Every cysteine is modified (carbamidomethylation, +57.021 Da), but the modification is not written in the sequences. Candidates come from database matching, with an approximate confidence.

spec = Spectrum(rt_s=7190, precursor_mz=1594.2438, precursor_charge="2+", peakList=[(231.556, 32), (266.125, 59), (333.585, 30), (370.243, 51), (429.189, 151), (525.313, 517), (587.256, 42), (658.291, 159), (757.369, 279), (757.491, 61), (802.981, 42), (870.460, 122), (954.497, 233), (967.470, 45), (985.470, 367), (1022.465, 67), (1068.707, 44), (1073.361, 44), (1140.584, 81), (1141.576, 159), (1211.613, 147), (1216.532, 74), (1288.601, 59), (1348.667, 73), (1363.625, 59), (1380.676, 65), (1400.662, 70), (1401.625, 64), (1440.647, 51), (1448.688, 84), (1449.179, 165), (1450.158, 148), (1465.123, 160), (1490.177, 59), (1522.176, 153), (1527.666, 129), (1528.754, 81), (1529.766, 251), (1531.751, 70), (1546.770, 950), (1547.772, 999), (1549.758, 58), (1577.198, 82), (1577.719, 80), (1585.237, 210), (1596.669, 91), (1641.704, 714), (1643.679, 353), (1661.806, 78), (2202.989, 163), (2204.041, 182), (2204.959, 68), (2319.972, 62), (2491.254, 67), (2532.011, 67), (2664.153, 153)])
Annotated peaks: 525.313 (y4) | 954.497 (y9) | 1140.584 (y10) | 1211.613 (y11) | 1348.667 (y12) | 1546.770 (y14) | 1661.806 (y15) | 2202.989 (y19) | 1448.688 (y26++) | 429.189 (b3) | 587.256 (b5) | 658.291 (b6) | 757.369 (b7) | 870.460 (b8) | 985.470 (b9) | 1216.532 (b11) | 1363.625 (b12) | 1641.704 (b14) | 370.243 (y3-H2O) | 1528.754 (y14-H2O) | 1529.766 (y14-NH3) | 967.470 (b9-H2O) | 1585.237 (parent-H2O++) | 266.125 (int. QH) | 1449.179 (y26++ iso1) | 1547.772 (y14 iso1)
Putative IDs:
1. YQHTGAVLDCAFYDPTHAWSGGLDHQLK | confident, 99%
Modifications: only the fixed ones
Chemical formula: C143H203N39O43S
Theoretical neutral mass: 3186.4618 Da
Precursor error: +3.5 ppm
Bond coverage: 16 of 27
From protein: Mitotic checkpoint protein BUB3 (BUB3, O43684)
Organism: Homo sapiens
Residues whose order the peaks leave open: Y1-Q2, T4-G5, C10-A11, P15-T16, S20-D24, H25-K28

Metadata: Species of origin: Homo sapiens. Sample details: strain: LoVo. Enzymatic digestion was performed using trypsin. Ion dissociation was performed by HCD.